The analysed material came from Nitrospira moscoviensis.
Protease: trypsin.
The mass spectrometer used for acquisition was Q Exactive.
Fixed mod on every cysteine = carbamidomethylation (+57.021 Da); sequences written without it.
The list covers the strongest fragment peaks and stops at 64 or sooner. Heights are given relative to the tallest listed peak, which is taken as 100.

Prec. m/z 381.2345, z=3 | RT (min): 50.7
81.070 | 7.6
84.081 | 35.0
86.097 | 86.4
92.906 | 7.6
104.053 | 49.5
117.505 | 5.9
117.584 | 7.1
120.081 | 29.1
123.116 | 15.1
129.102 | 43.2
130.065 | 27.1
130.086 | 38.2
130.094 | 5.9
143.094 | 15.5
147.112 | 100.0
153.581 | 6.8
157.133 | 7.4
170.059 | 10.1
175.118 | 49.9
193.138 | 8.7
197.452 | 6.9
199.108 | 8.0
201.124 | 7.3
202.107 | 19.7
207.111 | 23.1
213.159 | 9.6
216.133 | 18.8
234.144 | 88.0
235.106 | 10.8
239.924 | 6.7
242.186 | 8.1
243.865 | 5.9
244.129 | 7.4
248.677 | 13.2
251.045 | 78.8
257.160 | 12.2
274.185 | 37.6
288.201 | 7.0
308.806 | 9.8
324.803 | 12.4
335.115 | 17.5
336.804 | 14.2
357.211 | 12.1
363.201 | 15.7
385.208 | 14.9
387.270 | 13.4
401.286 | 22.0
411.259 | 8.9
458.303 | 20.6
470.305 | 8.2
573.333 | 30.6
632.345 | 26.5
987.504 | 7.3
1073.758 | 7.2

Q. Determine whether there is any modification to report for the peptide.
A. No reportable modification.

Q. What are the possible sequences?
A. LKDIVDAIVR
Probability: 0.99

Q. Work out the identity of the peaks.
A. y1 +R at 175.118; y2 +V at 274.185; y3 +I at 387.270; y4 +A at 458.303; y5 +D at 573.333; b2 +LK at 242.186; b3 +D at 357.211; y2-17 at 257.160; immonium K-17 at 84.081; immonium L/I at 86.097

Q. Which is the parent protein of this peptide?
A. DUF3422 domain-containing protein (NITMOv2_3590, A0A0K2GH96), residues 204 to 213.

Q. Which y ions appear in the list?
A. y1, y2, y3, y4 and y5.

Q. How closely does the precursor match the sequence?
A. Calc. m/z 381.2362, error -4.4 ppm.

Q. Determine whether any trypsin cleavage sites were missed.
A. Missed after K2; count 1.